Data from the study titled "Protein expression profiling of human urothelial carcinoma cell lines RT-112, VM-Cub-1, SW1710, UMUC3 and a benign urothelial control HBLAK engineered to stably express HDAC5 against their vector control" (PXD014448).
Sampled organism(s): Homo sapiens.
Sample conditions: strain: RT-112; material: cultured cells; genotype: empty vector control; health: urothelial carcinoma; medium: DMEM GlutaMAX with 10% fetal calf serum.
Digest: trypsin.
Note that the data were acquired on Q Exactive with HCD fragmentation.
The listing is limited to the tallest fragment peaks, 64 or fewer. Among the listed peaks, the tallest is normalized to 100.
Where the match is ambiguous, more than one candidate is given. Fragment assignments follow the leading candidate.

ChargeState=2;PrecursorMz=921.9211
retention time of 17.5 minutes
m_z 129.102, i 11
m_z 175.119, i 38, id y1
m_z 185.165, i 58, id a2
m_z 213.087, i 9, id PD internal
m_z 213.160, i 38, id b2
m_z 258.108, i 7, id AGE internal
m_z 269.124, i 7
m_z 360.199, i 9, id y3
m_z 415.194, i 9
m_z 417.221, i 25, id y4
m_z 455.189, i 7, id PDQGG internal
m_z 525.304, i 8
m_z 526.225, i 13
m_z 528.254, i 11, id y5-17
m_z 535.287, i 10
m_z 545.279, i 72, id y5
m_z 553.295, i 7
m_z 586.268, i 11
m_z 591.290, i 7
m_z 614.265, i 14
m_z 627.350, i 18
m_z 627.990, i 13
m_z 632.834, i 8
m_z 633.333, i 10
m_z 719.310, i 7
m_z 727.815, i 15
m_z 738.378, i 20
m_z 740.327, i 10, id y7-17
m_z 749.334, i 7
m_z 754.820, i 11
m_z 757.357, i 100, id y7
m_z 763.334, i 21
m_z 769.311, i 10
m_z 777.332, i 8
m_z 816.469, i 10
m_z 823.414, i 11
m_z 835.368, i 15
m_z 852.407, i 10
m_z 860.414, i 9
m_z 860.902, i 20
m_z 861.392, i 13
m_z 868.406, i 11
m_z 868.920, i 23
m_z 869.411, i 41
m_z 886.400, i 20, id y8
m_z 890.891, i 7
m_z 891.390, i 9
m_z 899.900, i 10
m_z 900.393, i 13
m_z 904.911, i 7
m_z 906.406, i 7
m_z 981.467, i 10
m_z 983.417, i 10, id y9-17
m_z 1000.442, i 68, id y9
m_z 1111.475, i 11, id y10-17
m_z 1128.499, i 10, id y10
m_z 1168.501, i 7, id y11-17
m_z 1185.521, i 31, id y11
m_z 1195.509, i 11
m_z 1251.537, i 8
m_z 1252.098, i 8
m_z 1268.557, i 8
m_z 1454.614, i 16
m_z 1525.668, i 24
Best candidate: LVAGEM[Carbamidomethyl]GQNEPDQGGQR
Confidence: 60%
Alternatives: none in contention
Precursor neutral mass: 1841.828 Da